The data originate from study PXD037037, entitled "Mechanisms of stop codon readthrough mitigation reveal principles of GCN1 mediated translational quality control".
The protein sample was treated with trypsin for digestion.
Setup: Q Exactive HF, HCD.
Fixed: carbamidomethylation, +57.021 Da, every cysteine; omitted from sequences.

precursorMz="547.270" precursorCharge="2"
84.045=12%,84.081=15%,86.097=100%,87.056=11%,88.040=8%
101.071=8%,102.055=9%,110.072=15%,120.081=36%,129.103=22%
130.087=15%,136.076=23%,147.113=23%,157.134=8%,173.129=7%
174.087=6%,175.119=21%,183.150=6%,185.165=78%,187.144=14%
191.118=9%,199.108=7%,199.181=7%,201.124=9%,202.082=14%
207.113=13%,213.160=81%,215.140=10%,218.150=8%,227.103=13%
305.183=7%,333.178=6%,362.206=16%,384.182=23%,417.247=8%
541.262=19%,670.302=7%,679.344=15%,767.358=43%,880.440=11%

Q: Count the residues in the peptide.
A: Length: 9 residues.

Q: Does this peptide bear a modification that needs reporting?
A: No, none to report.

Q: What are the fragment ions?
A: 84.045 -> immonium E-H2O, 86.097 -> immonium L/I, 87.056 -> a1, 88.040 -> immonium D, 102.055 -> immonium E, 120.081 -> immonium F, 174.087 -> a2, 175.119 -> y1, 202.082 -> b2, 417.247 -> y3, 679.344 -> y5

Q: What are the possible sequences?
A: NSNVFDLER
Confidence: 0.98

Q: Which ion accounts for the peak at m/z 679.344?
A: The identity of the m/z 679.344 peak is y5: the last 5 residues (FDLER), charge 1+.

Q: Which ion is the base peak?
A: m/z 86.097 is assigned as immonium L/I, that is, the immonium ion of leucine or isoleucine.

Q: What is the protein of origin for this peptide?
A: Myosin IA (hum-5, G5ECZ0, Caenorhabditis elegans), residues 601 to 609.

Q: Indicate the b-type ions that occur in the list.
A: b2.